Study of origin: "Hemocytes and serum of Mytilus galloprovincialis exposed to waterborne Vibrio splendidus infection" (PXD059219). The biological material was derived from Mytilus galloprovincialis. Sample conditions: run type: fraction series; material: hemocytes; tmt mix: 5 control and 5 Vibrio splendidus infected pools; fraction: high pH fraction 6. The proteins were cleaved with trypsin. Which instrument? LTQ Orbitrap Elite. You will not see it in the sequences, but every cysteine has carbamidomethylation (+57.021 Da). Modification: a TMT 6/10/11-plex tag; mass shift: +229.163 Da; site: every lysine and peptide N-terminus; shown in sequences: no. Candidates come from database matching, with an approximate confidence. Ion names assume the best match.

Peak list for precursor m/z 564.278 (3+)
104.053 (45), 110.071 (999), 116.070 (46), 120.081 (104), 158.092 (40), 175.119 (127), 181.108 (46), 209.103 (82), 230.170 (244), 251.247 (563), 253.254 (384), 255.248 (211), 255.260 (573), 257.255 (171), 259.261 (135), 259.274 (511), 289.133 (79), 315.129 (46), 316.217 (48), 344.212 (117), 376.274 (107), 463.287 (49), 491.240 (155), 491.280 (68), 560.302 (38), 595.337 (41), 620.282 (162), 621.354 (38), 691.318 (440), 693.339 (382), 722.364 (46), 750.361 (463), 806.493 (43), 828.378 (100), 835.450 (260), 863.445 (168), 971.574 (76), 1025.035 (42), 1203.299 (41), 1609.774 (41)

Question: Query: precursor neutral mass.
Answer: With 1.00728 as the proton mass, (m/z − 1.00728) × 3 = 1689.812 Da.

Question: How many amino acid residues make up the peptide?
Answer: Its length is 15 residues.

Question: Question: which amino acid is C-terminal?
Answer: Arginine, written R.

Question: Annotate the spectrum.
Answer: y1 +R 175.119; y5 491.240; y6 +E 620.282; y7 +A 691.318; y8 +H 828.378; b2 +GG 344.212; b3 +F 491.280; b5 +SD 693.339; b6 +G 750.361; b7 +L 863.445; y1-NH3 158.092; y2-NH3 289.133; b4-H2O 560.302; a2 316.217; a3 463.287; a6 722.364; a7 835.450; internal HA-CO 181.108; internal HA 209.103; internal AEGG 315.129; immonium M 104.053; immonium H 110.071; immonium F 120.081; intact tag 230.170

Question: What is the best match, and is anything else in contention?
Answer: GGFSDGLHAEGGAMR
Chance of being right: 0.99
Not ruled out: -

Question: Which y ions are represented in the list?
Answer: y1, y5, y6, y7 and y8.